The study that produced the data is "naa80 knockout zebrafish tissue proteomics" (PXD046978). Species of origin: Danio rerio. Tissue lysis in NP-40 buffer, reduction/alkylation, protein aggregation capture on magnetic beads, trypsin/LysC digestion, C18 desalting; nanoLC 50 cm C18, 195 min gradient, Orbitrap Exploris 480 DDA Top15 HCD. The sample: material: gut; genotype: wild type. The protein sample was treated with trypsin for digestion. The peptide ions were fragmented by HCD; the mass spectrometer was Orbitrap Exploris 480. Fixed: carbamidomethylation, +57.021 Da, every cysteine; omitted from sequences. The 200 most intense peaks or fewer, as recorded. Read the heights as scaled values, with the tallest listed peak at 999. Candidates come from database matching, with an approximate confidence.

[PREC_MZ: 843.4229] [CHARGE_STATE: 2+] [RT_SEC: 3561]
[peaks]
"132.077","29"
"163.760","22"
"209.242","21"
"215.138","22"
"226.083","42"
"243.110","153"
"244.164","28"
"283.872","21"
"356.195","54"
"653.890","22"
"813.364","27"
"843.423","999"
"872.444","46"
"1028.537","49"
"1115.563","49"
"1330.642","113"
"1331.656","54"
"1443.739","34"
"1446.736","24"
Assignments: y2 at 244.164, y8 at 872.444, y10 at 1028.537, y11 at 1115.563, y13 at 1330.642, y14 at 1443.739, b2 at 243.110, b3 at 356.195, b2-NH3 at 226.083, prec 2+ at 843.423, y13 iso1 at 1331.656
Likeliest peptide: NQISQSGVQ(deam)VDVDAPK
Certainty: 85%
Modified residues: deamidation on Q9; Formula: C70H116N20O28; Calculated mass: 1684.8268 Da; Backbone bonds with an ion: 6 of 15; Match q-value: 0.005; Observed mass: 1684.831 Da; Order taken from the database: N1-Q2, S4-Q5, G7-V8, Q9-A14, P15-K16